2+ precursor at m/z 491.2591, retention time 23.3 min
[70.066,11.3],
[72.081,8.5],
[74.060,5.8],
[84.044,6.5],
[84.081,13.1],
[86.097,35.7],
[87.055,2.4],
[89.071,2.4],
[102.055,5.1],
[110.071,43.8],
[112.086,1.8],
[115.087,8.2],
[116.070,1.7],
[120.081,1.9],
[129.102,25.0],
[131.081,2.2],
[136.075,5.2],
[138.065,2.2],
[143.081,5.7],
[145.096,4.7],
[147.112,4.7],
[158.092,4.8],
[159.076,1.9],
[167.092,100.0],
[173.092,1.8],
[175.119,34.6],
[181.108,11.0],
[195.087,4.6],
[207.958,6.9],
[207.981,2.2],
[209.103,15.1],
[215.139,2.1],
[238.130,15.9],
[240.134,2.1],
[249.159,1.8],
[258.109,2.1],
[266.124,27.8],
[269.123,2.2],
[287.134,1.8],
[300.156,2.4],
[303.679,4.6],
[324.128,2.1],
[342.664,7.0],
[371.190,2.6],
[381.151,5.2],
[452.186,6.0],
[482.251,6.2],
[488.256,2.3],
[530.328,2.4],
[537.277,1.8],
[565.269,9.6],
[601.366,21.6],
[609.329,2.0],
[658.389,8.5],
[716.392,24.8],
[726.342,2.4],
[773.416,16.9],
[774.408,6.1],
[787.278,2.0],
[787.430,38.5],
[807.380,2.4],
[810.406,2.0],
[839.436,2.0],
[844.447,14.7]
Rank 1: H[Carbamidomethyl]ADALIER
Chance of being right: 0.60
Next best: [Carbamidomethyl]-HADALIER [0.25]; other [0.15]
Observed mass: 980.504 Da
Annotation, assuming the first: 175.12 -> y1; 530.33 -> y4; 601.37 -> y5; 716.39 -> y6; 787.43 -> y7; 266.12 -> b2; 381.15 -> b3; 452.19 -> b4; 565.27 -> b5; 158.09 -> y1-NH3; 287.13 -> y2-NH3; 167.09 -> a1; 238.13 -> a2; 537.28 -> a5; 482.25 -> precursor-H2O 2+; 258.11 -> int(ADA); 300.16 -> int(DAL); 371.19 -> int(ADAL); 84.04 -> immonium E-H2O; 86.10 -> immonium L/I; 102.06 -> immonium E; 110.07 -> immonium H; 112.09 -> immonium R-NH3

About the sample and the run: This sample is of Burkholderia sp. H5.7(2011) origin. Two Burkholderia strains isolated from uranium-contaminated soil were grown in microcosms with or without uranyl nitrate to study how they cope with uranium stress. Cell proteomes from treated and untreated cultures at day 1, the time of maximum uranium depletion, were compared by label-free shotgun proteomics alongside genome sequencing. Sample details: strain: SRS-46; genome: SAMN08567954; material: cells; treatment: uranyl nitrate; dose: 1000 µM uranium; time: 1 day; medium: 4 M medium with 0.04% yeast extract. Protein cleavage by trypsin. For these measurements the instrument was Q Exactive.